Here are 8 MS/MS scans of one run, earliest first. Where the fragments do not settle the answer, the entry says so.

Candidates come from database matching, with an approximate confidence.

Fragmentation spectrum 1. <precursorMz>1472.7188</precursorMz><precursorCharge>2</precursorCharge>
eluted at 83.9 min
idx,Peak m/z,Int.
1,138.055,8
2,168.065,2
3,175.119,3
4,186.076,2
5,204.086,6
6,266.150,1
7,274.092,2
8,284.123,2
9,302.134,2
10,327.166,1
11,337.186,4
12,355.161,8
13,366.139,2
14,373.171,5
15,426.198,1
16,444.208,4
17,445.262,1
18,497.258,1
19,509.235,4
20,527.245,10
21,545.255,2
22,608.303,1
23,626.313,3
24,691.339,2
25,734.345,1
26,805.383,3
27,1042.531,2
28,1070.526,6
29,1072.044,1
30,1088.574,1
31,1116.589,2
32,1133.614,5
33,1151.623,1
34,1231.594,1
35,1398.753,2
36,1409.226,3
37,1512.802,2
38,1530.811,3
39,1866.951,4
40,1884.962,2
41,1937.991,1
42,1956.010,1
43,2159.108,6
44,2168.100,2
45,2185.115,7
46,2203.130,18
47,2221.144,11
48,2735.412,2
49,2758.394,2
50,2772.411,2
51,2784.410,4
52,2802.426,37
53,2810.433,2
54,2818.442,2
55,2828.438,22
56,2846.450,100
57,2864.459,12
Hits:
#1 [+42.0106]-SATAATVPPAAPAGEGGPPAPPPNLTS[+79.9663]NRR	0.60
#2 [+42.0106]-SATAATVPPAAPAGEGGPPAPPPNLT[+79.9663]SNRR	0.30
Positional isomers that this scan does not fully resolve.
From protein: Vesicle-associated membrane protein 2 (Vamp2, P63045)
Peak identities under the best match: 175.12 [y1]; 266.15 [int PPA]; 284.12 [b3-H2O]; 302.13 [b3]; 337.19 [int PPAA]; 355.16 [b4-H2O]; 373.17 [b4]; 426.20 [b5-H2O]; 444.21 [b5]; 445.26 [y3]; 527.25 [b6-H2O]; 545.26 [b6]; 626.31 [b7-H2O]; 1133.61 [y10-H3PO4]; 1231.59 [y10]; 1398.75 [y13-H3PO4]; 1512.80 [y15-H3PO4]; 1866.95 [y19-H3PO4]; 1937.99 [y20-H3PO4]; 2203.13 [y23-H3PO4]

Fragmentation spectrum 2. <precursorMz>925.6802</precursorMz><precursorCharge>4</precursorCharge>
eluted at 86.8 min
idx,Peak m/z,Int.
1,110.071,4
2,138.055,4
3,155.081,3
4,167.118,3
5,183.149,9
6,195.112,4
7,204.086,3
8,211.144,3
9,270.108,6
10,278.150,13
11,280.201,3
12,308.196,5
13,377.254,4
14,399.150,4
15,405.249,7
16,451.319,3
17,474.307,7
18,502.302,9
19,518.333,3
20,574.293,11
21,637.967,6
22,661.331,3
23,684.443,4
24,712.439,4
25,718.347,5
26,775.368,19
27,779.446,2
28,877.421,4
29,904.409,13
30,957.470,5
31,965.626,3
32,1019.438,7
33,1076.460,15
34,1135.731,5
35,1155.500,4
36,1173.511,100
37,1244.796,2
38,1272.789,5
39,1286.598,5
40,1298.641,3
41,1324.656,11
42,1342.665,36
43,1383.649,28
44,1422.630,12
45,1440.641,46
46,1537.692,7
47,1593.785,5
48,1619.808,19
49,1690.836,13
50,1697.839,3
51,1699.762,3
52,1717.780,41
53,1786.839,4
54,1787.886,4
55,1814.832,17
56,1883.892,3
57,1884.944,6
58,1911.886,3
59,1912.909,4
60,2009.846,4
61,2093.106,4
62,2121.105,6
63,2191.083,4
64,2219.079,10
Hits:
#1 [+304.2071]-RTS[+79.9663]LDSGHSDPPT[+79.9663]PPPPLPLPGDEGGSPASGSR	0.55
#2 [+304.2071]-RT[+79.9663]SLDSGHSDPPT[+79.9663]PPPPLPLPGDEGGSPASGSR	0.35
#3 [+304.2071]-RTSLDS[+79.9663]GHSDPPT[+79.9663]PPPPLPLPGDEGGSPASGSR	0.05
Positional isomers that this scan does not fully resolve.
From protein: Junctophilin-4 (Jph4, Q69FB3)
Peak identities under the best match: 110.07 [Imm-H]; 155.08 [int PG]; 167.12 [int PP-CO]; 183.15 [int PL-CO]; 195.11 [int PP]; 211.14 [int PL]; 270.11 [int PGD]; 308.20 [int PPL]; 399.15 [int PGDE]; 405.25 [int PPPL]; 502.30 [int PPPPL]; 518.33 [int PPLPL]; 574.29 [y6]; 661.33 [y7]; 718.35 [y8]; 775.37 [y9]; 904.41 [y10]; 957.47 [b5]; 1019.44 [y11]; 1076.46 [y12]; 1155.50 [y13-H2O]; 1173.51 [y13]; 1286.60 [y14]; 1342.67 [b10-H3PO4]; 1383.65 [y15]; 1422.63 [b10-H2O]; 1440.64 [b10]; 1537.69 [b11]; 1593.79 [y17]; 1690.84 [y18]; 1717.78 [b13-H3PO4]; 1787.89 [y19]; 1814.83 [b14-H3PO4]; 1884.94 [y20]; 1911.89 [b15-H3PO4]; 2219.08 [b18-H3PO4]

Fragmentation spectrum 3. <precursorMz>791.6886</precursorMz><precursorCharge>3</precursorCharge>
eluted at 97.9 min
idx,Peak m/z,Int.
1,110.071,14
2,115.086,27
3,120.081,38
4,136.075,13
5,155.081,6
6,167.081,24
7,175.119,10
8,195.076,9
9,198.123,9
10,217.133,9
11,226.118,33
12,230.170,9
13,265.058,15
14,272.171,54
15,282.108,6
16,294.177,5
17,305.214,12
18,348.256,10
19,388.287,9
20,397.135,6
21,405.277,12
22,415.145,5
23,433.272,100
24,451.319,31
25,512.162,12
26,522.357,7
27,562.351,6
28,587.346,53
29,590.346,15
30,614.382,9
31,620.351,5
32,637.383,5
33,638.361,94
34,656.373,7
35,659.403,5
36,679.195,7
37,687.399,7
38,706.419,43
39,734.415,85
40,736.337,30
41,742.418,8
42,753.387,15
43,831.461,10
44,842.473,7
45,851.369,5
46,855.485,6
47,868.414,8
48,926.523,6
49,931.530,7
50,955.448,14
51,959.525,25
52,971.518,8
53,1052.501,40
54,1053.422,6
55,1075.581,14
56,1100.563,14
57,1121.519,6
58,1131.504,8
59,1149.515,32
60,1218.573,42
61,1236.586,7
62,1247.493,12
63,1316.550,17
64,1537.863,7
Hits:
#1 [+304.2071]-QPGFPQPS[+79.9663]PSDDPSLS[+79.9663]PR	0.90
#2 [+304.2071]-QPGFPQPS[+79.9663]PSDDPS[+79.9663]LSPR	0.05
Positional isomers that this scan does not fully resolve.
Chemical formula: C91[13C]7H152N24[15N]2O38P2; Precursor error: +1.2 ppm; From protein: Protein phosphatase 1 regulatory subunit 14A (Ppp1r14a, Q99MC0); Order not fixed by the main ion series: P2-G3, P7-P9, S10-D11, P13-S16
Peak identities under the best match: 120.08 [Imm-F]; 155.08 [int PG]; 175.12 [y1]; 198.12 [int PQ-CO]; 226.12 [int PQ]; 265.06 [int PS[+79.9663]]; 272.17 [y2]; 305.21 [whole tag]; 405.28 [a1]; 415.15 [int PSDD]; 433.27 [b1]; 587.35 [b3]; 638.36 [y6-H3PO4]; 679.20 [int PS[+79.9663]PSDD]; 706.42 [a4]; 734.42 [b4]; 736.34 [y6]; 753.39 [y7-H3PO4]; 831.46 [b5]; 851.37 [y7]; 868.41 [y8-H3PO4]; 931.53 [a6]; 955.45 [y9-H3PO4]; 959.53 [b6]; 1052.50 [y10-H3PO4]; 1053.42 [y9]; 1316.55 [y12-H3PO4]

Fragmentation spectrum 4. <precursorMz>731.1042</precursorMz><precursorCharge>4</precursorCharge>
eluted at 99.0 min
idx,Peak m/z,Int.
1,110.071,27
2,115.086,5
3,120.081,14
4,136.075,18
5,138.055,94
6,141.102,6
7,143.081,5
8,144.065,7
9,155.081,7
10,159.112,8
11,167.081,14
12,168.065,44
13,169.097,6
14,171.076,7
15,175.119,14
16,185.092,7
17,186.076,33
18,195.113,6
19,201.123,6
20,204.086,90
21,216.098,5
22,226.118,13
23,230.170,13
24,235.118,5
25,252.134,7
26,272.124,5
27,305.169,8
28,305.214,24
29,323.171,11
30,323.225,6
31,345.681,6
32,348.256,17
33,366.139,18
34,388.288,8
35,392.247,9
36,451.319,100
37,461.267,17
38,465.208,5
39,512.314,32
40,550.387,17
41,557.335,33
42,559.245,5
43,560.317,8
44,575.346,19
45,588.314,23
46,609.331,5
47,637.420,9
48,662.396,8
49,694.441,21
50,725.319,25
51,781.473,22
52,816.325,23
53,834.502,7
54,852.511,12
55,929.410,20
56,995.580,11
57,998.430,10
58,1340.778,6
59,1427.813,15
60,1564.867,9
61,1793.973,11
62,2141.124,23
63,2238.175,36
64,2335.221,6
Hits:
#1 [+304.2071]-SS[+79.9663]PC[+57.0215]LSTTSQLSSMSMASGSVK[+304.2071]	0.90
Chemical formula: C104[13C]14H204N27[15N]4O45PS3; Precursor error: -0.1 ppm; Order not fixed by the main ion series: P3-C4, S6-M16
Peak identities: 216.10 [int ASG]; 305.21 [whole tag]; 392.25 [b1]; 451.32 [y1]; 461.27 [b2-H3PO4]; 550.39 [y2]; 559.25 [b2]; 637.42 [y3]; 694.44 [y4]; 781.47 [y5]; 816.33 [b4]; 834.50 [y6-H2O]; 852.51 [y6]; 929.41 [b5]; 998.43 [b6-H2O]

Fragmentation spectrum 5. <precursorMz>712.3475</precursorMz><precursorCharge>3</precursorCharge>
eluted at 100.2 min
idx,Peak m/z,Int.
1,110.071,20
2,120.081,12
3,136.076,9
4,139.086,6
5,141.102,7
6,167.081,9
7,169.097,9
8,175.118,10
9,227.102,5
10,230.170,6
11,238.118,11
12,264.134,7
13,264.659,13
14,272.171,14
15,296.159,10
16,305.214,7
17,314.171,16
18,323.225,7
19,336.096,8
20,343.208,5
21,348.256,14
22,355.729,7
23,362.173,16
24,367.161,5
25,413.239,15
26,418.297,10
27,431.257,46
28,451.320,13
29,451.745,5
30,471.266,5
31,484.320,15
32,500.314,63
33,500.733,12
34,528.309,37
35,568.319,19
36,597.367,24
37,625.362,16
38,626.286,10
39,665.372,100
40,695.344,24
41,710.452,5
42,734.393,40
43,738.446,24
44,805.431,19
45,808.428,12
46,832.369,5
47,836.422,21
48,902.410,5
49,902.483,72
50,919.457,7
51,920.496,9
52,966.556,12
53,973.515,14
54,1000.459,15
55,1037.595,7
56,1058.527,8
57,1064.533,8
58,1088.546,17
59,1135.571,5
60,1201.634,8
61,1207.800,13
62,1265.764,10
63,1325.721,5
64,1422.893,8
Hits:
#1 [+304.2071]-GS[+79.9663]PPLLDAPAS[+79.9663]PPQAPR	0.99
Chemical formula: C82[13C]7H146N22[15N]2O32P2; Precursor error: +1.0 ppm; From protein: Membrane-associated phosphatidylinositol transfer protein 3 (Pitpnm3, M0RDK4); Order not fixed by the main ion series: G1-P3, P4-L5, L6-D7, P9-A10
Peak identities: 141.10 [int AP-CO]; 169.10 [int AP]; 175.12 [y1]; 272.17 [y2]; 305.21 [whole tag]; 336.10 [int PAS[+79.9663]]; 343.21 [y3]; 413.24 [int LLDA]; 431.26 [b2-H3PO4]; 451.75 [y9-H3PO4^2+]; 471.27 [y4]; 500.73 [y9^2+]; 528.31 [b3-H3PO4]; 568.32 [y5]; 625.36 [b4-H3PO4]; 626.29 [b3]; 665.37 [y6]; 734.39 [y7-H3PO4]; 738.45 [b5-H3PO4]; 805.43 [y8-H3PO4]; 808.43 [a5]; 832.37 [y7]; 836.42 [b5]; 902.48 [y9-H3PO4]; 966.56 [b7-H3PO4]; 973.52 [y10-H3PO4]; 1000.46 [y9]; 1037.60 [b8-H3PO4]; 1064.53 [b7]; 1088.55 [y11-H3PO4]; 1135.57 [b8]; 1201.63 [y12-H3PO4]

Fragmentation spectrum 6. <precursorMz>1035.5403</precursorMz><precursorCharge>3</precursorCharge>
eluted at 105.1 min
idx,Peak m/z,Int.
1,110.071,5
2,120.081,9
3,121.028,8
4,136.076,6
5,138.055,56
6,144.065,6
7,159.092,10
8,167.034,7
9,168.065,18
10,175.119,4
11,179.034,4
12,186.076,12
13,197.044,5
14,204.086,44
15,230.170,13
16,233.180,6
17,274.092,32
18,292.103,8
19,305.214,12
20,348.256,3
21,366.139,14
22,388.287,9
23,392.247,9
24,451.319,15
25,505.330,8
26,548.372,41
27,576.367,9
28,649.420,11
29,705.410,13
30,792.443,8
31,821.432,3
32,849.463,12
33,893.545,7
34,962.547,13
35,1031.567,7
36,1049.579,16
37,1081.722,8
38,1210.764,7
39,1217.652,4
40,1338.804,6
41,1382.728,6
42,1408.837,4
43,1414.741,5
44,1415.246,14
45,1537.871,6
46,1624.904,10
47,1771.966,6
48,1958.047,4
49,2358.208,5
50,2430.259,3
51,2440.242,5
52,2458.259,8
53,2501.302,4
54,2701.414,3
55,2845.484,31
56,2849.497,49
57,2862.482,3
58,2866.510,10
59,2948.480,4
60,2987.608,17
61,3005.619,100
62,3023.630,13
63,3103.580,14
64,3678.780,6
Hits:
#1 [+304.2071]-SLAESGLSWFSES[+79.9663]EEK[+304.2071]TPK[+304.2071]	0.80
#2 [+304.2071]-SLAESGLSWFS[+79.9663]ESEEK[+304.2071]TPK[+304.2071]	0.20
Positional isomers that this scan does not fully resolve.
Peak identities under the best match: 120.08 [Imm-F]; 159.09 [Imm-W]; 305.21 [whole tag]; 392.25 [b1]; 451.32 [y1]; 505.33 [b2]; 548.37 [y2]; 576.37 [b3]; 649.42 [y3]; 705.41 [b4]; 792.44 [b5]; 849.46 [b6]; 962.55 [b7]; 1031.57 [b8-H2O]; 1049.58 [b8]; 1081.72 [y4]; 1210.76 [y5]; 1217.65 [b9-H2O]; 1382.73 [b10]; 1408.84 [y7-H3PO4]; 1537.87 [y8-H3PO4]; 1624.90 [y9-H3PO4]; 1771.97 [y10-H3PO4]; 1958.05 [y11-H3PO4]; 2358.21 [b16-H3PO4]

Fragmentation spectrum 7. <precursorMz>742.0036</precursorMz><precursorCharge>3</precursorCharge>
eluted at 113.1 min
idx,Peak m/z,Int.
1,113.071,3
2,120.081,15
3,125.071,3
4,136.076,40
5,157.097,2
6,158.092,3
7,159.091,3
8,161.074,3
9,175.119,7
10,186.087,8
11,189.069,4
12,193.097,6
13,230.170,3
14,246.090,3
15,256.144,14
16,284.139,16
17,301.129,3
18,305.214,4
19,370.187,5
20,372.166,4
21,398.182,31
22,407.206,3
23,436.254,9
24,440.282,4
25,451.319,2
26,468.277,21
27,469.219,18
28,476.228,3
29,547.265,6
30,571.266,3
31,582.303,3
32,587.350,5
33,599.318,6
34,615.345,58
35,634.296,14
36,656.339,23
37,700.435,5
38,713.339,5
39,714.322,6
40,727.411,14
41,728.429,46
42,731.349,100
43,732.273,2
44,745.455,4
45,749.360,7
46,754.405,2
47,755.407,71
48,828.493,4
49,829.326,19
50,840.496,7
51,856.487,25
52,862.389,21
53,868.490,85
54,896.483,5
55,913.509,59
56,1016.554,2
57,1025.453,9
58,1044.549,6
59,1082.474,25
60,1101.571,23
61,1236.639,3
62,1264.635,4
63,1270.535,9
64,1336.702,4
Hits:
#1 [+304.2071]-YFLQGMGYMPSAS[+79.9663]MTR	0.95
Chemical formula: C89[13C]7H148N21[15N]2O29PS3; Precursor error: +0.0 ppm; Order not fixed by the main ion series: S11-S13, M14-T15
Peak identities: 120.08 [Imm-F]; 136.08 [Imm-Y]; 158.09 [y1-NH3]; 161.07 [int GM-CO]; 175.12 [y1]; 186.09 [int QG]; 189.07 [int GM]; 246.09 [int GMG]; 305.21 [whole tag]; 407.21 [y3]; 440.28 [a1]; 468.28 [b1]; 476.23 [y4-H3PO4]; 547.27 [y5-H3PO4]; 587.35 [a2]; 615.35 [b2]; 634.30 [y6-H3PO4]; 700.44 [a3]; 728.43 [b3]; 731.35 [y7-H3PO4]; 732.27 [y6]; 828.49 [a4]; 829.33 [y7]; 856.49 [b4]; 862.39 [y8-H3PO4]; 896.48 [b5-NH3]; 913.51 [b5]; 1016.55 [a6]; 1025.45 [y9-H3PO4]; 1044.55 [b6]; 1082.47 [y10-H3PO4]; 1101.57 [b7]; 1236.64 [a8]; 1264.64 [b8]; 1270.54 [y12-H3PO4]

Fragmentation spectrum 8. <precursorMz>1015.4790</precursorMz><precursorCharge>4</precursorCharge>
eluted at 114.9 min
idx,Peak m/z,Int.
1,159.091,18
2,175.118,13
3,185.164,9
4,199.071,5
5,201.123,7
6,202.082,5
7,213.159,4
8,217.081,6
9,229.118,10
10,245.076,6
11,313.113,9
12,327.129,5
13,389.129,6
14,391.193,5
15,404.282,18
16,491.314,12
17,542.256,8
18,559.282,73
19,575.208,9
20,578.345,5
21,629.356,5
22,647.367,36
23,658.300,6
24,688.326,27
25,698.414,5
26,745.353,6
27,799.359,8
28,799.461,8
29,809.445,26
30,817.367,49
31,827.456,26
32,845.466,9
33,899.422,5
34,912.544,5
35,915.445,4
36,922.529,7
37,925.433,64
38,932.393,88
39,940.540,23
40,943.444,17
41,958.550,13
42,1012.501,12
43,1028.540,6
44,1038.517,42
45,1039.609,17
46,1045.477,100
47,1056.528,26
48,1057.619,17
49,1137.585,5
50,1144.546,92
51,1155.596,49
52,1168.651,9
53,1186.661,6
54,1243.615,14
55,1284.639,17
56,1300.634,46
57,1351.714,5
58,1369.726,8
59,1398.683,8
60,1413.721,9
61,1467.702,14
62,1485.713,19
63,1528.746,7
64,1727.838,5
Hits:
#1 [+304.2071]-VSSS[+79.9663]PTLVENSLEQSEWGSEDLGVVIDEEPASER	0.95
Chemical formula: C163[13C]7H270N41[15N]2O69P; Precursor error: +0.4 ppm; From protein: Echinoderm microtubule-associated protein-like 4 (Eml4, A0A0G2K2Z0); Order not fixed by the main ion series: S4-T6, L12-E13, Q14-E20, P30-A31, S32-E33
Peak identities: 159.09 [Imm-W]; 175.12 [y1]; 185.16 [int LV-CO]; 199.07 [int SE-H2O]; 201.12 [int SL]; 202.08 [int NS]; 213.16 [int LV]; 217.08 [int SE]; 229.12 [int VE]; 245.08 [int ED]; 389.13 [int GSED]; 391.19 [y3]; 404.28 [b1]; 491.31 [b2]; 542.26 [y5-NH3]; 559.28 [y5]; 578.35 [b3]; 647.37 [b4-H3PO4]; 688.33 [y6]; 799.36 [y7-H2O]; 817.37 [y7]; 845.47 [b6-H3PO4]; 915.45 [a6]; 925.43 [b6-H2O]; 932.39 [y8]; 943.44 [b6]; 958.55 [b7-H3PO4]; 1038.52 [b7-H2O]; 1045.48 [y9]; 1056.53 [b7]; 1057.62 [b8-H3PO4]; 1137.59 [b8-H2O]; 1144.55 [y10]; 1155.60 [b8]; 1186.66 [b9-H3PO4]; 1243.62 [y11]; 1284.64 [b9]; 1300.63 [y12]; 1398.68 [b10]; 1413.72 [y13]; 1467.70 [b11-H2O]; 1485.71 [b11]; 1528.75 [y14]; 1727.84 [b13]

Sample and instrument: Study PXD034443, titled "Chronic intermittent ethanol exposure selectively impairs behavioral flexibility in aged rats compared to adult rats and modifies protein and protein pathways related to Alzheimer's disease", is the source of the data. The sample originates from Rattus norvegicus. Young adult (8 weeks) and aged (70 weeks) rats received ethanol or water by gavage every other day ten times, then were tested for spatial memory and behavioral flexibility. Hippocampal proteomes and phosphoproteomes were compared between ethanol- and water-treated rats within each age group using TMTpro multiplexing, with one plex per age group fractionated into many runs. Recorded for this sample: material: hippocampus; time: aged (70 weeks old at start); extract: phosphopeptide enrichment; tmt mix: ethanol gavage and water gavage rats; fraction: 4. Digestion was done with trypsin. Instrument = Q Exactive HF.